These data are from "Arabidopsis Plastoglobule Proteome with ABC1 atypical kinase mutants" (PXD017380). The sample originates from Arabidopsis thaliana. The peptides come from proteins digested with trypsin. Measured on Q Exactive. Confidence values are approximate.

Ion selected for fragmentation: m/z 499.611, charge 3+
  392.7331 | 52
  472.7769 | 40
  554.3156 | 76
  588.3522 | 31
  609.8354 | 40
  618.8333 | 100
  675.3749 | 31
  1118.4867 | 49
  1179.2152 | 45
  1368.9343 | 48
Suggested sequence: FLEYLDKGRVEK - 90%
Modified residues: none; Chemical formula: C69H109N17O20; Matched intensity: 62%; Bond coverage: 5 of 11; Observed mass: 1495.811 Da; Order not fixed by the main ion series: L5-K7, G8-K12
Assignments: 588.3522 is y5; 472.7769 is y8^2+; 554.3156 is y9^2+; 618.8333 is y10^2+; 675.3749 is y11^2+; 609.8354 is y10-18^2+